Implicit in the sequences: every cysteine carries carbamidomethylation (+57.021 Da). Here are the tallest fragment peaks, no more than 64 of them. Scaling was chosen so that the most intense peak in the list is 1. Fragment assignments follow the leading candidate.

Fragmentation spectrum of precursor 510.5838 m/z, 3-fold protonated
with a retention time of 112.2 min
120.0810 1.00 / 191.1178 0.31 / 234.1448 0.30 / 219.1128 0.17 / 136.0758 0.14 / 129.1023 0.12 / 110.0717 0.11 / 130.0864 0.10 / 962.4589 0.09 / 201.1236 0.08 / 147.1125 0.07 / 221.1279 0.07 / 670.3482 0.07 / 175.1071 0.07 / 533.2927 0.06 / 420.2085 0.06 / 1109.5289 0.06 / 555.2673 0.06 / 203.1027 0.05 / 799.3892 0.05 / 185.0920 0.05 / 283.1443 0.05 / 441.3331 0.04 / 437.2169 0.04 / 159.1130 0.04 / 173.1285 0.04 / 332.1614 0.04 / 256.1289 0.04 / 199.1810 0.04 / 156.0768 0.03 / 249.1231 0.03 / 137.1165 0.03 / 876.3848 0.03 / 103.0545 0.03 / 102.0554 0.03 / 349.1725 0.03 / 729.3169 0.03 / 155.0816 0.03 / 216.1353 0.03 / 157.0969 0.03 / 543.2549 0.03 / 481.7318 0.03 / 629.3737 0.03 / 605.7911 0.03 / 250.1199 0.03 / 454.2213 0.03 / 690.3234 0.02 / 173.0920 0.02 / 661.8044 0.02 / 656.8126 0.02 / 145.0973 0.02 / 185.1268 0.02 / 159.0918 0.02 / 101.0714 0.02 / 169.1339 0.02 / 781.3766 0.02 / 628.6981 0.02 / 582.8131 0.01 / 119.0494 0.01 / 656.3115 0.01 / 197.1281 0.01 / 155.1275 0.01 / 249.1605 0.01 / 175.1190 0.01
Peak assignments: {"immonium H": 110.0717, "immonium F": 120.0810, "y1-H2O": 129.1023, "y1-NH3": 130.0864, "immonium Y": 136.0758, "int. AT-CO": 145.0973, "y1": 147.1125, "int. AT-H2O": 155.0816, "int. AT": 173.0920, "int. TT-CO": 175.1071, "int. TT-H2O": 185.0920, "int. LA": 185.1268, "a2": 191.1178, "int. TT": 203.1027, "y2-H2O": 216.1353, "b2": 219.1128, "int. TF-CO": 221.1279, "y2": 234.1448, "int. TF": 249.1231, "y3": 349.1725, "y4": 420.2085, "int. HLAD": 437.2169, "y8++": 481.7318, "y5": 533.2927, "int. YQ[Deamidated]HL": 543.2549, "y9++": 555.2673, "y10++": 605.7911, "y11++": 656.3115, "y6": 670.3482, "y7-H2O": 781.3766, "y7": 799.3892, "y8": 962.4589, "y9": 1109.5289}
Sequences that fit:
- FATTFYQ[Deamidated]HLADSK, secure
Mods: deamidation on Q7 | Elemental formula: C71H100N16O22 | Error: +6.4 ppm | Share of listed intensity explained: 79% | Protein: Antithrombin-III (SERPINC1, P01008) | Organism: Homo sapiens | Order not shown by the fragments: F1-A2

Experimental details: The sample derives from Homo sapiens. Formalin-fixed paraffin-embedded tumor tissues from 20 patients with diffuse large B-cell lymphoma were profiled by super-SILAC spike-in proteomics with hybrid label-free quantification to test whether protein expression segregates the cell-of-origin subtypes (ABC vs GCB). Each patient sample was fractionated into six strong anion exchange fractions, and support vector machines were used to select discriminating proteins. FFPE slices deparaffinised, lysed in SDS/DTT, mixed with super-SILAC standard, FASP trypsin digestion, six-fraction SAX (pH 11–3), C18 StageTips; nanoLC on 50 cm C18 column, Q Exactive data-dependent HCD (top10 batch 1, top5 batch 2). Sample conditions: material: formalin-fixed paraffin-embedded tumor tissue; clinical group: diffuse large B-cell lymphoma; mixed: patient tumor and super-SILAC cell line standard; extract: tryptic peptides, strong anion exchange fractionation. The enzyme used for digestion was trypsin. Fragmentation was carried out by HCD.